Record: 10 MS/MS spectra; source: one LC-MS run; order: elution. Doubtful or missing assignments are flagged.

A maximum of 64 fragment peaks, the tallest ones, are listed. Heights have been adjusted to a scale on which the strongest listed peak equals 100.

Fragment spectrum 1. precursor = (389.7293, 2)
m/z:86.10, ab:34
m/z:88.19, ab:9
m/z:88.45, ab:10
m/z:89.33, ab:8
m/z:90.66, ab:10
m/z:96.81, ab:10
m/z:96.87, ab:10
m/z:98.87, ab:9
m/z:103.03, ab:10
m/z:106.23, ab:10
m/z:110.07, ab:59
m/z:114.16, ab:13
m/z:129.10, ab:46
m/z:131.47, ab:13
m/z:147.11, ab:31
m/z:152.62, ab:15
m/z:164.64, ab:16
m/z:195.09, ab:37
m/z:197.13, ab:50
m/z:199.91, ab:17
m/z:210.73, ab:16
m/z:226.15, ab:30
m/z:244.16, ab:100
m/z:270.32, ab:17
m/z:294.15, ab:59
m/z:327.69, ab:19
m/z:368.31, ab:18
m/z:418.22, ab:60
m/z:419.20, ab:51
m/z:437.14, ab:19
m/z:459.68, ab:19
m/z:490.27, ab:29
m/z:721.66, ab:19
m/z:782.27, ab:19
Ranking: none found

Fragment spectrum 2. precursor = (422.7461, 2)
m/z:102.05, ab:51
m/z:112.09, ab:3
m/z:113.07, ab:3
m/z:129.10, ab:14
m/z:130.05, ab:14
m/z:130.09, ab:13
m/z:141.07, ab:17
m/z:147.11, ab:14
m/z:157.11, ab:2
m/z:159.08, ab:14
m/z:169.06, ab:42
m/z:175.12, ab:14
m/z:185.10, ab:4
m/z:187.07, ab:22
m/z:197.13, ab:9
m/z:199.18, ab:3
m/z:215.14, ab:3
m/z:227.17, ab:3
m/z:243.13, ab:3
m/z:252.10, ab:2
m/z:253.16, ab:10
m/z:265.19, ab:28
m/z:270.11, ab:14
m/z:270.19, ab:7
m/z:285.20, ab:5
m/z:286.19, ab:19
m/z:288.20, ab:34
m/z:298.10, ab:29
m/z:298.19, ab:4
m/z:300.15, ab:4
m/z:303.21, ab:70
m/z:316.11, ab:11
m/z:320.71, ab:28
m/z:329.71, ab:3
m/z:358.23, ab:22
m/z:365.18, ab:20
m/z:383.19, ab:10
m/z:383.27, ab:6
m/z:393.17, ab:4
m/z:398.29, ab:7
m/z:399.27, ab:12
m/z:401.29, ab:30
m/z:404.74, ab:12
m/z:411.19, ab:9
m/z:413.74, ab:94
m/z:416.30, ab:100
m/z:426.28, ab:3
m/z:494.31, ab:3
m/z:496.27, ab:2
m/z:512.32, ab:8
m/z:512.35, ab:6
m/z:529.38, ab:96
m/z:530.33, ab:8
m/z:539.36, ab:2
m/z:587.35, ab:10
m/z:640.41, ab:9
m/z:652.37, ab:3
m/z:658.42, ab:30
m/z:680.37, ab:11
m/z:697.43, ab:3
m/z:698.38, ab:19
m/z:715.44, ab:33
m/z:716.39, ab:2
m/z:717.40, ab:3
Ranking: {"EGEIIRK": 0.75}
Peak assignments: 147.11 y1; 303.21 y2; 416.30 y3; 529.38 y4; 265.19 y4 2+; 658.42 y5; 329.71 y5 2+; 715.44 y6; 358.23 y6 2+; 187.07 b2; 316.11 b3; 698.38 b6; 129.10 y1-H2O; 130.09 y1-NH3; 285.20 y2-H2O; 286.19 y2-NH3; 398.29 y3-H2O; 399.27 y3-NH3; 512.35 y4-NH3; 640.41 y5-H2O; 320.71 y5-H2O 2+; 697.43 y6-H2O; 169.06 b2-H2O; 298.10 b3-H2O; 411.19 b4-H2O; 680.37 b6-H2O; 102.05 a1; 159.08 a2; 413.74 precursor-H2O 2+; 199.18 int. II-CO; 215.14 int. EI-CO; 227.17 int. II; 243.13 int. EI; 270.19 int. IR; 300.15 int. GEI; 383.27 int. IIR; 512.32 int. EIIR; 112.09 R-NH3 immonium

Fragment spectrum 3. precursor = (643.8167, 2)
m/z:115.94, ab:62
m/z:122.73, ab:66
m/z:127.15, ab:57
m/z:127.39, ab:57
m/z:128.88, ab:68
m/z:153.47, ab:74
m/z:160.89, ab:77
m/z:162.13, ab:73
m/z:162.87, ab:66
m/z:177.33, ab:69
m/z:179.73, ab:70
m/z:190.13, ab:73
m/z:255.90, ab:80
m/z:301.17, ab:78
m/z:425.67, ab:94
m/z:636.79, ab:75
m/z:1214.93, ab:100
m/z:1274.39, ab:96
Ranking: no confident match

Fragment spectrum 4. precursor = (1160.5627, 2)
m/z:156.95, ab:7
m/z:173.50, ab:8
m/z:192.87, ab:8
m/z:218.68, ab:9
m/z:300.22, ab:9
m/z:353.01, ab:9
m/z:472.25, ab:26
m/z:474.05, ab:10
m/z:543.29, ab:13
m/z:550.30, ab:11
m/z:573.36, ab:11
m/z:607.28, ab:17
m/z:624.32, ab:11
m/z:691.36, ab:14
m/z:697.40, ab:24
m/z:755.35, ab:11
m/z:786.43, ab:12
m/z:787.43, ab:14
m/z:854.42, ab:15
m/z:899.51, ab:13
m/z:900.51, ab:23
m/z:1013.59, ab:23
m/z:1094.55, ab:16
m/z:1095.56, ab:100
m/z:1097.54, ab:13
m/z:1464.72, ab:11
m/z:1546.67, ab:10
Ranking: no reliable match

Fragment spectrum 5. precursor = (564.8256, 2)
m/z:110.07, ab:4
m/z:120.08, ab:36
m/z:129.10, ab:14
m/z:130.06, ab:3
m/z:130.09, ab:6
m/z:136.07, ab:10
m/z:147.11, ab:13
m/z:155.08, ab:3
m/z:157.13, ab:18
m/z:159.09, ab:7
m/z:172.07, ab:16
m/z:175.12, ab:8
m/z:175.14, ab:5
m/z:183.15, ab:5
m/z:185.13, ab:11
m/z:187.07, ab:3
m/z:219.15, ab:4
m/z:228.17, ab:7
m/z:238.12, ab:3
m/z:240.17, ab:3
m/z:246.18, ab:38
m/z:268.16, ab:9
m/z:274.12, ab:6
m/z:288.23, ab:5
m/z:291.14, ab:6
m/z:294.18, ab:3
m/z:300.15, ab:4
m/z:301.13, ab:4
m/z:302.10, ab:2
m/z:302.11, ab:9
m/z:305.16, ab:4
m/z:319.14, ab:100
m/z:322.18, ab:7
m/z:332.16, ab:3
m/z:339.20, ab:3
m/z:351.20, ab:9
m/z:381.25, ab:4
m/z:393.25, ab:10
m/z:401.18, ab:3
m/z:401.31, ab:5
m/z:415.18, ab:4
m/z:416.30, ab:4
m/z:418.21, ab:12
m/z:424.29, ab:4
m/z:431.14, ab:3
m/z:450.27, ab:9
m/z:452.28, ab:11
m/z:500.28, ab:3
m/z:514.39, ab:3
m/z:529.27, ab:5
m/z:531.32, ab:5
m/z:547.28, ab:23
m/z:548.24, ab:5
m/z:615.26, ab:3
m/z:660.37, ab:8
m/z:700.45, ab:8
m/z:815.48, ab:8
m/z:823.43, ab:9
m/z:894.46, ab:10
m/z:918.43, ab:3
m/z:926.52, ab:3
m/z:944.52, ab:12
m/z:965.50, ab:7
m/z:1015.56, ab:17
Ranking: {"LADIDIDILK": 0.65}
Peak assignments: 147.11 y1; 944.52 y8; 1015.56 y9; 185.13 b2; 300.15 b3; 129.10 y1-H2O; 130.09 y1-NH3; 926.52 y8-H2O; 157.13 a2
Another precursor seems to contribute: NPITDWAAYEDKLR (3+, m/z 564.61): 175.12 y1; 416.30 y3; 531.32 y4; 660.37 y5; 823.43 y6; 894.46 y7; 965.50 y8

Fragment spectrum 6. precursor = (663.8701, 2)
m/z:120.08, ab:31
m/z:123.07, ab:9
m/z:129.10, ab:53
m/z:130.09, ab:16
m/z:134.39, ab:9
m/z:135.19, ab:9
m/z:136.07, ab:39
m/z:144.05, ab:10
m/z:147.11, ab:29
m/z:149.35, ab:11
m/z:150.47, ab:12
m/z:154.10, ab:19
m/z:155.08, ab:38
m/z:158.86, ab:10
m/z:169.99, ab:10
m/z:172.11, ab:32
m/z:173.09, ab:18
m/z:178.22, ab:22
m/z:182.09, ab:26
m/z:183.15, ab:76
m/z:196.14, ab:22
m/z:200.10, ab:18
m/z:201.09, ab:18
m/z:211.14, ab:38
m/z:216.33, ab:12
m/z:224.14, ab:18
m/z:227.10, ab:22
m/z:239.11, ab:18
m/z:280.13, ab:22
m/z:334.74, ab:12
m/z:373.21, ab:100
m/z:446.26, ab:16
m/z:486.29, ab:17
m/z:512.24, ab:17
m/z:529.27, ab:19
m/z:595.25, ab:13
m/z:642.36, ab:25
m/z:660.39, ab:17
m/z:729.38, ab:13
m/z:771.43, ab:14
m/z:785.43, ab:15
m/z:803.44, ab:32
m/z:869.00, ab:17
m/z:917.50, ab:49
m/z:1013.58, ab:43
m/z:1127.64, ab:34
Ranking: {"QAPIGFNLLPEK": 0.90}
Peak assignments: 147.11 y1; 373.21 y3; 486.29 y4; 917.50 y8; 1127.64 y10; 200.10 b2; 129.10 y1-H2O; 130.09 y1-NH3; 182.09 b2-H2O; 280.13 b3-NH3; 172.11 a2; 529.27 int. PIGFN; 642.36 int. PIGFNL; 120.08 F immonium

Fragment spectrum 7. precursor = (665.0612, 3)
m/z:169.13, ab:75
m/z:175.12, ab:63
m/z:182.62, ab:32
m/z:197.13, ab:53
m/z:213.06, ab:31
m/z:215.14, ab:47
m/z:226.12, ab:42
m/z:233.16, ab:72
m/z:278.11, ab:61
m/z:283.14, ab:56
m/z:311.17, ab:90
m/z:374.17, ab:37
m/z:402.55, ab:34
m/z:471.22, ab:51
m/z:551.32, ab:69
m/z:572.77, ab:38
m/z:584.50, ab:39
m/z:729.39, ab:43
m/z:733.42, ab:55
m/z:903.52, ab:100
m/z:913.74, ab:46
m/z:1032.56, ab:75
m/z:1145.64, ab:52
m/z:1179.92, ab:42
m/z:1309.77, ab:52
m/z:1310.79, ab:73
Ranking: unidentified

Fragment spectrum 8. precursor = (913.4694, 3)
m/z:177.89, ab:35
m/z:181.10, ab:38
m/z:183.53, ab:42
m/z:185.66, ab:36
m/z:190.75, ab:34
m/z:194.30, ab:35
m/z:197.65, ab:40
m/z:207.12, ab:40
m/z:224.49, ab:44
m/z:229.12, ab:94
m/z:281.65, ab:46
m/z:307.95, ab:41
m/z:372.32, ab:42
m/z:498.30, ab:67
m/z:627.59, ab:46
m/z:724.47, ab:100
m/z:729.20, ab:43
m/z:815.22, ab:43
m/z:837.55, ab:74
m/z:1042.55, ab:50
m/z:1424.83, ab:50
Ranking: not identified

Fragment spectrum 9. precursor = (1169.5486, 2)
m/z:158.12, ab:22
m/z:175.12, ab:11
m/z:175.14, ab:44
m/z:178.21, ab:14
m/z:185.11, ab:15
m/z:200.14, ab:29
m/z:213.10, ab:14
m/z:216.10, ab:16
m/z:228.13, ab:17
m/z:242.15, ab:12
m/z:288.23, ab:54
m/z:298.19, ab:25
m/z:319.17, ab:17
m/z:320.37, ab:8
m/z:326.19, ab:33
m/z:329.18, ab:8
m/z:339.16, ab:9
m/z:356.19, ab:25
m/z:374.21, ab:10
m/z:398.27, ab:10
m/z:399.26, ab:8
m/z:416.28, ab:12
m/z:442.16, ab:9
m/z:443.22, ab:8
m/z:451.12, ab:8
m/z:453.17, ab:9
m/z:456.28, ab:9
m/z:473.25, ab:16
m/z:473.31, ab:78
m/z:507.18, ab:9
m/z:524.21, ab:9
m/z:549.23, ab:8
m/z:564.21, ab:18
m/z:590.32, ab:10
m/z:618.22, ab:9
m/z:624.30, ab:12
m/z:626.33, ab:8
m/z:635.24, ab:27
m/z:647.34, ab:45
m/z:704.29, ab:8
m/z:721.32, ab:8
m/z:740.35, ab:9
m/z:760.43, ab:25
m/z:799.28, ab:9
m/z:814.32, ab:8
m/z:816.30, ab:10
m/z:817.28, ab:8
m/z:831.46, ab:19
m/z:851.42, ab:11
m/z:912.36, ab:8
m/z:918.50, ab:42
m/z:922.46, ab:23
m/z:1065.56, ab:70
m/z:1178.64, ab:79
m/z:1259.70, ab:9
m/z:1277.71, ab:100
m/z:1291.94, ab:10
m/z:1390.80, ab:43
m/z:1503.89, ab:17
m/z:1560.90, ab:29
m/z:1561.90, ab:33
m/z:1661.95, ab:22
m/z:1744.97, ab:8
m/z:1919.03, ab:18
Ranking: not identified
A peptide near this m/z would explain some peaks: NLQSSM(ox)TGLIVIFSALGGTLGSR (2+, m/z 1169.61): 175.12 y1; 228.13 b2; 319.17 y3; 356.19 b3; 590.32 y6; 647.34 y7; 760.43 y8; 918.50 y10; 1065.56 y11; 1503.89 y15; 1661.95 y17

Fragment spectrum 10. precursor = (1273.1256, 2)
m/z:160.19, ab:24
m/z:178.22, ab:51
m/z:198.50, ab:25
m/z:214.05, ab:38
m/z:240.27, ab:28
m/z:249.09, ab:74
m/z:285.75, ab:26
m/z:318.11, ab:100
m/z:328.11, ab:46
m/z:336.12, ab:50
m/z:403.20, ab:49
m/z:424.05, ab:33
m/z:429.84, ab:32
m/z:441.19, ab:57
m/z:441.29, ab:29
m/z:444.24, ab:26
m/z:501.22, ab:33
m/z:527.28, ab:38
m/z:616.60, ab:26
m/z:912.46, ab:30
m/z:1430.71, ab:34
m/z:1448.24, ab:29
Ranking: {"TM(ox)SIPDDLILEFLELTTDFSTK": 0.60}
Peak assignments: 912.46 y8; 1430.71 y12; 249.09 b2; 336.12 b3; 318.11 b3-H2O; 328.11 int. PDD

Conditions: In terms of species, the sample is from Flavobacterium johnsoniae UW101. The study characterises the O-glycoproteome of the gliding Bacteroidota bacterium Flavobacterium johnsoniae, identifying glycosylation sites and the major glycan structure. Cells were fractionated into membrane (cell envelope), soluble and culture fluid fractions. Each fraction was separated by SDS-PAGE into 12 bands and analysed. Experimental condition: strain: UW101; material: soluble fraction; extract: SDS-PAGE gel bands, trypsin digest. Protease: trypsin. The instrument used was Orbitrap Fusion Lumos.